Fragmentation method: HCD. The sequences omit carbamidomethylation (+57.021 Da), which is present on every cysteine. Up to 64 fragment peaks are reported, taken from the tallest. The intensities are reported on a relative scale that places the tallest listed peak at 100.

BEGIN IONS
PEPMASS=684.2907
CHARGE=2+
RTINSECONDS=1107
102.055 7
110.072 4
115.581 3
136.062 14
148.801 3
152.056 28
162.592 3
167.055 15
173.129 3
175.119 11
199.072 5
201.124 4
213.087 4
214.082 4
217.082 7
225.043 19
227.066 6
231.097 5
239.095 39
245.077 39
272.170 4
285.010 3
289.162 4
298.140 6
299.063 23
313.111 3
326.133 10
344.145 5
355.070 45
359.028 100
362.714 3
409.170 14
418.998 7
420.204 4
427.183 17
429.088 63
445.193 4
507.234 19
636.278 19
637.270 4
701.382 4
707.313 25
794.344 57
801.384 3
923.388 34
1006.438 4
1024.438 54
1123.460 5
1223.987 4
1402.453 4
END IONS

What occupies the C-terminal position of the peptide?
It is arginine (R).

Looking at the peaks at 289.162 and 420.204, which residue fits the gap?
Spacing 131.042 -> methionine (M), residue mass 131.040.

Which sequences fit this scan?
EDVTESAESMNR [99%]

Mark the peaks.
| m/z | ion |
|---|---|
| 102.055 | a1 |
| 173.129 | VT-CO internal |
| 175.119 | y1 |
| 201.124 | VT internal |
| 213.087 | TE-H2O internal |
| 217.082 | a2 |
| 227.066 | b2-H2O |
| 231.097 | TE internal |
| 245.077 | b2 |
| 289.162 | y2 |
| 326.133 | b3-H2O |
| 344.145 | b3 |
| 420.204 | y3 |
| 427.183 | b4-H2O |
| 445.193 | b4 |
| 507.234 | y4 |
| 636.278 | y5 |
| 707.313 | y6 |
| 794.344 | y7 |
| 923.388 | y8 |
| 1024.438 | y9 |